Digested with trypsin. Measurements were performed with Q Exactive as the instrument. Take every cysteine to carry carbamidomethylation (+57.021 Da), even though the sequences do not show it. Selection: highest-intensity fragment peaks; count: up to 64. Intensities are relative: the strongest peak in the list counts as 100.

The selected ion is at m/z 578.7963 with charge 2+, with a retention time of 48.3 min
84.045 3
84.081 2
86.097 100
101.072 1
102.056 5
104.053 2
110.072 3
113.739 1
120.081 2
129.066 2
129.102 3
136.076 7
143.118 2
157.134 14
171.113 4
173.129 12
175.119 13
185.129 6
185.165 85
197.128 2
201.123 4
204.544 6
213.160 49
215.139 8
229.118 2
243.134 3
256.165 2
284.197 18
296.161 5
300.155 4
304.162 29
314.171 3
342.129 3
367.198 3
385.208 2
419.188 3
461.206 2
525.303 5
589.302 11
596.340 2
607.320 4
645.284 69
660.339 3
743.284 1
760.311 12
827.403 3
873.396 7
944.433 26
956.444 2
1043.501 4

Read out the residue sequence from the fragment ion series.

The neutral mass calculated from the precursor m/z 578.7963 and charge 2+ is 1155.578 Da.

y series, read from the C-terminus, starting from water plus a proton (19.018):
y1 175.119: +156.101 = R
y2 304.162: +129.043 = E
y3 419.188: +115.026 = D
y5 645.284: +226.096 = a mass that would fit E + P
y6 760.311: +115.027 = D
y7 873.396: +113.085 = L/I
y8 944.433: +71.037 = A
y9 1043.501: +99.068 = V
Last y -> MH+ (whole peptide): 113.08 = L/I

b series, read from the N-terminus, beginning at a proton (1.007):
b2 213.160: +212.153 = a mass that would fit L/I + V
b3 284.197: +71.037 = A

These steps get as far as LVALD<gap 226.096>DER, leaving the gaps open. Mass does not tell L from I, so L stands for either.

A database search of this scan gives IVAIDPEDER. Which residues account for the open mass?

The gap of 226.096 is PE, calculated 226.095.
Calculated mass 1155.577 Da; observed 1155.578 Da.

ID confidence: 0.99
Assignments: 84.045 [Imm-E-H2O], 86.097 [Imm-L/I], 102.056 [Imm-E], 143.118 [VA-CO internal], 157.134 [AI-CO internal], 171.113 [VA internal], 175.119 [y(1)+], 185.129 [AI internal], 185.165 [a(2)+], 201.123 [ID-CO internal], 213.160 [b(2)+], 229.118 [ID internal], 284.197 [b(3)+], 300.155 [AID internal], 304.162 [y(2)+], 342.129 [DPE internal], 419.188 [y(3)+], 645.284 [y(5)+], 743.284 [y(6)-NH3+], 760.311 [y(6)+], 873.396 [y(7)+], 944.433 [y(8)+], 1043.501 [y(9)+]